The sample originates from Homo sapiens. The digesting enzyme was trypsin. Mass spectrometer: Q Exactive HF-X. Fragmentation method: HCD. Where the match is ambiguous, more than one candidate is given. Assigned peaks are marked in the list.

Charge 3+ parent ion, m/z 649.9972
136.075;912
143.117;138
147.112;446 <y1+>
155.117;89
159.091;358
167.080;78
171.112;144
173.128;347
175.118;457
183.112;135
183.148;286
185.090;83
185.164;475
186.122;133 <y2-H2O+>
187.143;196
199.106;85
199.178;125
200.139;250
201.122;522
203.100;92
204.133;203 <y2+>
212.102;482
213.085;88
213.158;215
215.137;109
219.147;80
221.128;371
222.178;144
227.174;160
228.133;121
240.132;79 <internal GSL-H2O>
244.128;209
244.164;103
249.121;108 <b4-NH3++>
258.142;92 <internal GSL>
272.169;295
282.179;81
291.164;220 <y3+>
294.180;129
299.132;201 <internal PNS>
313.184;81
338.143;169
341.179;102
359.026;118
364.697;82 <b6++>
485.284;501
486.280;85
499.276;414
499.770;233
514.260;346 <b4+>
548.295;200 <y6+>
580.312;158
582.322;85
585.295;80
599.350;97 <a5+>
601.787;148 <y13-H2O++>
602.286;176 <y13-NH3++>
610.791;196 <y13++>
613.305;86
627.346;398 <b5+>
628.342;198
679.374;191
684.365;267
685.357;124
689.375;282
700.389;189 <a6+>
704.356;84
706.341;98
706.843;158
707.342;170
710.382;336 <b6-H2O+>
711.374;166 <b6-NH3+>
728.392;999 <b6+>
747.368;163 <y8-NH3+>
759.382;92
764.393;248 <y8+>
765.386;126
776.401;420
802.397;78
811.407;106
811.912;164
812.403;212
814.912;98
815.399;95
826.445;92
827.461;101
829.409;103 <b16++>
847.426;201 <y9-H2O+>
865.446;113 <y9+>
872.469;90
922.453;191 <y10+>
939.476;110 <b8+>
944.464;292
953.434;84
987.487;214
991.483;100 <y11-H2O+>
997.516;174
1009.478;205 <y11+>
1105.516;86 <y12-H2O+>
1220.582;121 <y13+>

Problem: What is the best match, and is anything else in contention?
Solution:
1. RDLELTPNSGTLCGSLSGK | 99%